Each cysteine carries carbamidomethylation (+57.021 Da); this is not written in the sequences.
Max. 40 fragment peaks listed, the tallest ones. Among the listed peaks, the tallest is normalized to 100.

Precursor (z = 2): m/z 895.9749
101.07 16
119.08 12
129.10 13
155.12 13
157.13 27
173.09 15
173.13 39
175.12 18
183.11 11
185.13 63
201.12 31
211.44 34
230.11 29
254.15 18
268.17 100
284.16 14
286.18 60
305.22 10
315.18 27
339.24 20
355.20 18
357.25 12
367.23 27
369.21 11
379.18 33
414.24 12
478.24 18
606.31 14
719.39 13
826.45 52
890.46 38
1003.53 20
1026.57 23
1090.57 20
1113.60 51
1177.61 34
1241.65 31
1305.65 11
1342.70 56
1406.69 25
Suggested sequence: IATVTQSSLGNLQVGM(+15.99)R
Confidence in the match: 99%
Modified residues: oxidation on M16
Error: -0.2 ppm
Intensity explained: 79%
Species: Cupriavidus necator
Stretches of unproven order: I1-A2, G10-N11, G15-M16
Fragment matches: 175.12 = y(1) +R, 379.18 = y(3) +GM(+15.99), 478.24 = y(4) +V, 606.31 = y(5) +Q, 719.39 = y(6) +L, 890.46 = y(8) +GN, 1003.53 = y(9) +L, 1090.57 = y(10) +S, 1177.61 = y(11) +S, 1305.65 = y(12) +Q, 1406.69 = y(13) +T, 185.13 = b(2) +IA, 286.18 = b(3) +T, 315.18 = y(3)-CH4SO, 414.24 = y(4)-CH4SO, 826.45 = y(8)-CH4SO, 1026.57 = y(10)-CH4SO, 1113.60 = y(11)-CH4SO, 1241.65 = y(12)-CH4SO, 268.17 = b(3)-H2O, 367.23 = b(4)-H2O, 157.13 = a(2), 173.09 = internal-AT, 173.13 = internal-TV-CO, 183.11 = internal-TV-H2O, 201.12 = internal-TV, 230.11 = internal-TQ, 101.07 = imm. Q

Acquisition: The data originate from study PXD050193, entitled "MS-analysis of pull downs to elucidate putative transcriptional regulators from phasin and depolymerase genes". The sample was taken from Cupriavidus necator H16. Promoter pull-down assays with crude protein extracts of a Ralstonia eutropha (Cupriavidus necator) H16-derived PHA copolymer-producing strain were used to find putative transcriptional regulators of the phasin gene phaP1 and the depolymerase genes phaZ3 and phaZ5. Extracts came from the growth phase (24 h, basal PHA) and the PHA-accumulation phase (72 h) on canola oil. The sample: strain: Re2058/pCB113 (derived from H16); material: promoter pull-down eluate from crude protein extract; medium: mineral salts medium with canola oil and urea; treatment: promoter DNA pull-down. Digestion was done with trypsin. Recorded on Q Exactive HF. These are deconvoluted peaks, so an ion of higher charge, the precursor included, can appear at its 1+ m/z.